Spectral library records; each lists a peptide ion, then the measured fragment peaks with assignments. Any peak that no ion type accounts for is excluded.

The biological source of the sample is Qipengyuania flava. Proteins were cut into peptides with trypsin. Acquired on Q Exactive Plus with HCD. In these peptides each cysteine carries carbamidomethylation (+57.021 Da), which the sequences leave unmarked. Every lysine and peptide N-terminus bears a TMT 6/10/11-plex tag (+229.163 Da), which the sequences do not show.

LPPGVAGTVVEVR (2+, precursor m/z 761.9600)
155.0807	4	int(PG)
158.0923	4	y1-NH3
175.1185	17	y1
230.1696	87	cleaved tag
254.1491	3	int(PGV)
274.1861	24	y2
315.2584	62	a1
343.2534	100	b1
351.2030	3	int(PPGV)
403.2244	2	y3
422.2417	3	int(PPGVA)
502.3017	4	y4
542.3093	9	y11²⁺
542.8104	11	y11²⁺ 13C
590.8354	63	y12²⁺
693.4476	4	b5
759.4337	8	y7
830.4707	11	y8
986.5547	8	y10
1083.6105	20	y11
1162.6530	8	y12-H2O
1180.6667	91	y12
Confidence: confident, 99%

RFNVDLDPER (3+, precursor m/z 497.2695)
102.0551	3	imm. E
112.0868	7	imm. R-NH3
120.0806	11	imm. F
158.0921	7	y1-NH3
175.1187	53	y1
193.6385	4	b1²⁺
199.1063	2	int(PE-CO)
201.1231	2	int(DL-CO)
227.1021	9	int(PE)
229.1174	2	int(DL)
230.1695	14	cleaved tag
287.1330	2	y2-NH3
315.6804	3	b3-NH3²⁺
324.1939	4	b3²⁺
383.1982	3	y3-H2O
384.1890	12	y3-NH3
401.2137	100	y3
422.2381	2	b5-H2O²⁺
431.2422	71	b5²⁺
487.7811	8	b6²⁺
516.2418	3	y4
516.3148	7	b2-NH3
545.2971	88	b7²⁺
629.3237	7	y5
630.3550	17	b3-NH3
729.4193	4	b4-NH3
844.4447	8	b5-NH3
861.4668	2	b5
1089.5823	2	b7
Confidence: confident, 99%

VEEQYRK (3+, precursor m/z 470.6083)
101.0710	7	imm. Q
102.0548	6	imm. E
112.0869	17	imm. R-NH3
136.0755	41	imm. Y
230.1700	100	cleaved tag
301.2443	7	a1
329.2376	9	b1
376.2749	41	y1
412.2533	12	y4²⁺
458.2795	15	b2
476.7725	10	y5²⁺
515.3489	9	y2-NH3
532.2880	43	y6-H2O²⁺
541.2964	7	y6²⁺
587.3203	15	b3
678.4084	8	y3-NH3
715.3821	7	b4
Confidence: confident, 98%

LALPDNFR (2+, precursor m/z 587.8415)
112.0871	5	imm. R-NH3
120.0811	19	imm. F
158.0926	18	y1-NH3
175.1184	51	y1
230.1696	100	cleaved tag
315.2606	16	a1
343.2545	24	b1
414.2933	15	b2
436.2284	34	y3
527.3773	34	b3
578.8403	5	p-H2O²⁺
648.3104	5	y5
739.4555	14	b5
832.4326	18	y7
853.5008	6	b6
Confidence: confident, 99%